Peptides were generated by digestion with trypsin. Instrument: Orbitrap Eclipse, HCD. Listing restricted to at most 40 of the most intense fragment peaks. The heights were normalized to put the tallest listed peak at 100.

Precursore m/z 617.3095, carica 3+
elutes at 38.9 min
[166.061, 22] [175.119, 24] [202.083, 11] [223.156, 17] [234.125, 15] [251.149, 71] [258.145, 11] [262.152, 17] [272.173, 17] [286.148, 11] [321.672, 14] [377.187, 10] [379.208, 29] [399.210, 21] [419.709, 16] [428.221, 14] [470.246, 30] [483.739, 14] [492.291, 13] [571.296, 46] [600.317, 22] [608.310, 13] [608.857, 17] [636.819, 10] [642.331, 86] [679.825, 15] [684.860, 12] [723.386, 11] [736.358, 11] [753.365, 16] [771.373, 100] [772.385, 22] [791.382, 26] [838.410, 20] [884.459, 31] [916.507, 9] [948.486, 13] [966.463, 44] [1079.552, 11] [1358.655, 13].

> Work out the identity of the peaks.
175.119 y1 | 262.152 y2 | 399.210 y3 | 470.246 y4 | 571.296 y5 | 286.148 y5(2+) | 642.331 y6 | 321.672 y6(2+) | 771.373 y7 | 884.459 y8 | 1358.655 y13 | 679.825 y13(2+) | 736.358 y14(2+) | 251.149 b2 | 379.208 b3 | 492.291 b4 | 723.386 b7 | 838.410 b8 | 419.709 b8(2+) | 966.463 b9 | 483.739 b9(2+) | 1079.552 b10 | 753.365 y7-H2O | 377.187 y7-H2O(2+) | 791.382 y15-H2O(2+) | 223.156 a2 | 258.145 internal LSG

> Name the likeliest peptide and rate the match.
LHQLSGSDQLEATAHSR
Posterior probability: 0.99

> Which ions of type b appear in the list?
b2, b3, b4, b7, b8, b9 and b10.

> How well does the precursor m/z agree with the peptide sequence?
Theoretical m/z 617.3099; mass error -0.6 ppm.